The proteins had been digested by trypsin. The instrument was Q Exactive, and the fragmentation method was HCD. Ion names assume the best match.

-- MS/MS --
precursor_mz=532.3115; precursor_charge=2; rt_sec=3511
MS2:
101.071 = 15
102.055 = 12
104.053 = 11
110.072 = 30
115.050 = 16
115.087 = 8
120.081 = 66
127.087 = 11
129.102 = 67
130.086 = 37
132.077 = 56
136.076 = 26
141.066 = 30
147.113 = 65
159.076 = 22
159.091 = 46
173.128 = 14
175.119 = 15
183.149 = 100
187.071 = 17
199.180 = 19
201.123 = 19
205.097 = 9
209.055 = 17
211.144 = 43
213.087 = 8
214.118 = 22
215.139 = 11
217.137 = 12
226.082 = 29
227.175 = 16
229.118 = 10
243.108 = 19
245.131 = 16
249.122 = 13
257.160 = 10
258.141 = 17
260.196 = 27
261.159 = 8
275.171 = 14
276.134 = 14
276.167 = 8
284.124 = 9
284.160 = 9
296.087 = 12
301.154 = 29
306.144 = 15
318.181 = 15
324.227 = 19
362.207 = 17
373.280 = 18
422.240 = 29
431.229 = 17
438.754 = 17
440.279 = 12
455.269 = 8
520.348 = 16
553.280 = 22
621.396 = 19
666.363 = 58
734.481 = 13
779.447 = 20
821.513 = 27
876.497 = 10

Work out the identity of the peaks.
147.113 y1
260.196 y2
373.280 y3
520.348 y4
621.396 y5
734.481 y6
821.513 y7
243.108 b2
129.102 y1-H2O
130.086 y1-NH3
226.082 b2-NH3
362.207 internal LTF
101.071 immonium Q
120.081 immonium F

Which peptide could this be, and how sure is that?
NQSLTFLIK
How sure: confident
Lower-ranked matches: none

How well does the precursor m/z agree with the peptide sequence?
We calculate m/z 532.3109, so the error is +1.0 ppm.

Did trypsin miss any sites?
No, none.

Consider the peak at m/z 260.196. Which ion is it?
The annotation at m/z 260.196 is y2, which stands for the last 2 residues (IK), charge 1+.